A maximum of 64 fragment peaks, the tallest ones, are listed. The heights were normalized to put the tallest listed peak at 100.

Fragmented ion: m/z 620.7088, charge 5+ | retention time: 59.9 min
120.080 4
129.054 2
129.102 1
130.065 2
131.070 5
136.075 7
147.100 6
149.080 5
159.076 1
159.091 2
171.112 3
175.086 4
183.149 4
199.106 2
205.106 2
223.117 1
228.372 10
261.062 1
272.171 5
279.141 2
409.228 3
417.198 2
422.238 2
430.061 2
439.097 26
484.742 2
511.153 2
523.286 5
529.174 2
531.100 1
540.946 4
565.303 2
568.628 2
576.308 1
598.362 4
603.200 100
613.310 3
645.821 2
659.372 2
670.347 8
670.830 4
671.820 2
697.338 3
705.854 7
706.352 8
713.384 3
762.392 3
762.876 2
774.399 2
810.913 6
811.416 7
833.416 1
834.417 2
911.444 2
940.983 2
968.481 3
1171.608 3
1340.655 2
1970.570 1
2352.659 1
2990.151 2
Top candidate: TPPAGVFYQGWSATPITN[+0.9840]GALGHDIHHPR as its M+1 isotope
Confidence: 80%
Competing matches: TPPAGVFYQ[+0.9840]GWSATPITNGALGHDIHHPR as its M+1 isotope (5%)
Observed mass: 3098.508 Da (M+1 peak)
Fragment annotation (first sequence): imm F at 120.080, imm Y at 136.075, imm W at 159.091, a2 at 171.112, b2 at 199.106, y2 at 272.171, y3 at 409.228, y8^2+ at 484.742, b6 at 523.286, y5 at 659.372, b7 at 670.347, y6 at 774.399, b8 at 833.416, b8 13C at 834.417, y8 at 968.481

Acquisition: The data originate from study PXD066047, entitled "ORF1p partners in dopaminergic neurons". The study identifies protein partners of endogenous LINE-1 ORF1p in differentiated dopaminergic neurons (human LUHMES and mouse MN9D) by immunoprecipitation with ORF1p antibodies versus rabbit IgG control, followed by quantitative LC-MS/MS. Experimental condition: material: differentiated dopaminergic neurons. enzyme=trypsin. Spectra were acquired by HCD fragmentation; the instrument was Orbitrap Exploris 480.